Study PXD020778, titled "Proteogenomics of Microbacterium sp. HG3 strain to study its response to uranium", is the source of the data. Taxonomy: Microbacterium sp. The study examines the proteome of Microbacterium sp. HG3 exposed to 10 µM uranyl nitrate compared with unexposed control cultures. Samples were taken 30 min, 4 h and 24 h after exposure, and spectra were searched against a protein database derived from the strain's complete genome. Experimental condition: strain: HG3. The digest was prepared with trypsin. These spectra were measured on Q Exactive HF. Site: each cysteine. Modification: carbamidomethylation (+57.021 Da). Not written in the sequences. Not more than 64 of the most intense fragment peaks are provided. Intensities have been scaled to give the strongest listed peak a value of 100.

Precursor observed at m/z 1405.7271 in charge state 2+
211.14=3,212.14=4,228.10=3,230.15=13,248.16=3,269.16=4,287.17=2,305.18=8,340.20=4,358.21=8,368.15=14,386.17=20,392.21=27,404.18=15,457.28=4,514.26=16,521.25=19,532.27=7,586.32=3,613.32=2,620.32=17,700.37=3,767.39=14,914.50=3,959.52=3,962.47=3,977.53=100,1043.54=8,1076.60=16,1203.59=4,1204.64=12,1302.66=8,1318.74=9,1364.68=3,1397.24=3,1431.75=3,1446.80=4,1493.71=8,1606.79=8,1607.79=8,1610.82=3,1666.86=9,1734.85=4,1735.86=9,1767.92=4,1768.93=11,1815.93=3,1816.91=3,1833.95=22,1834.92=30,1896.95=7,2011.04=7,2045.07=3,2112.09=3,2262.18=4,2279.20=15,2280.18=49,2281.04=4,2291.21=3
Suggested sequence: SSAGTKPATLETGYEIQVPLFVESGTK, 0.99
Modifications: none; Molecular formula: C125H200N30O43; Share of listed intensity explained: 71%; Observed mass: 2809.440 Da; Stretches of unproven order: S1-T5, P7-A8, T9-L10, G13-Y14, P19-L20, T26-K27
Peaks accounted for: PL internal 211.14 | b3-H2O 228.10 | y2-H2O 230.15 | y2 248.16 | y3-H2O 287.17 | y3 305.18 | PLF internal 358.21 | b5-H2O 386.17 | y4 392.21 | b5 404.18 | VPLF internal 457.28 | b6-H2O 514.26 | y5 521.25 | b6 532.27 | PLFVE internal 586.32 | PATLET internal 613.32 | y6 620.32 | b8 700.37 | y7 767.39 | b10 914.50 | y9-H2O 959.52 | y9 977.53 | b11 1043.54 | y10 1076.60 | y11 1204.64 | b14 1364.68 | y13 1446.80 | b15 1493.71 | b16 1606.79 | b16 isotope 1607.79 | y15 1666.86 | b17 1734.85 | y16 1767.92 | b18-H2O 1815.93 | b18-NH3 1816.91 | b18 1833.95 | y17 1896.95 | y21-NH3 2262.18 | y21 2279.20